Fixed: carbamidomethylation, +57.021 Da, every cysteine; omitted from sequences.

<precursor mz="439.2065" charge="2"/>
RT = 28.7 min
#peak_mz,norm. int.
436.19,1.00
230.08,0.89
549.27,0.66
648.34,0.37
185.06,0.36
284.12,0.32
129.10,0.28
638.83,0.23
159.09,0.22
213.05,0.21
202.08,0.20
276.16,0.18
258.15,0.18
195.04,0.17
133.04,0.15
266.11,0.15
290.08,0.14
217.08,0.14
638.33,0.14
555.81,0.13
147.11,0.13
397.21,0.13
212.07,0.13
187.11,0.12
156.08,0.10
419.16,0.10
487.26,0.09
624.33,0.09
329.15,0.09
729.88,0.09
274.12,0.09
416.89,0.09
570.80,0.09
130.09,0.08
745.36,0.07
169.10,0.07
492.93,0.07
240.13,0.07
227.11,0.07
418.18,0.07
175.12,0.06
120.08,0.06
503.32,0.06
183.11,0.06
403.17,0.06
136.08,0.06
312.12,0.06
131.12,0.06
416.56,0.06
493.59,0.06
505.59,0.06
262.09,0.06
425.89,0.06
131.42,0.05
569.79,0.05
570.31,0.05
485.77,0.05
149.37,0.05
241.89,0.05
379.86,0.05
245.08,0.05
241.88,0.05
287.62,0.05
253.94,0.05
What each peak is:
- 436.19: y3
- 230.08: b2
- 549.27: y4
- 648.34: y5
- 129.10: y1-H2O
- 213.05: b2-NH3
- 202.08: a2
- 276.16: y2
- 258.15: y2-H2O
- 133.04: imm(C(cam))
- 290.08: CE internal
- 147.11: y1
- 212.07: b2-H2O
- 419.16: y3-NH3
- 329.15: b3
- 274.12: LC internal
- 130.09: y1-NH3
- 745.36: y6-NH3
- 418.18: y3-H2O
- 403.17: LCE internal
- 312.12: b3-NH3
- 262.09: CE-CO internal
Interpretation: DNVLCEK - 0.99
Modified residues: only the fixed ones; Monoisotopic mass: 876.4011 Da; Precursor mass error: -3.0 ppm; Explained intensity: 56%; Backbone bonds with an ion: 5 of 6; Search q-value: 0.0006; Source protein: Protein LSM12 homolog A-like (LOC113491639, A0A7E5V8A1); Organism: Trichoplusia ni; Residues whose order the peaks leave open: D1-N2

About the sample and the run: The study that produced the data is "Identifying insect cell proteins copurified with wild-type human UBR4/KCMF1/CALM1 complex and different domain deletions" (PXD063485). The sample under study is from Trichoplusia ni. Proteolytic enzyme: Asp-N. Measured on Orbitrap Exploris 480 (HCD).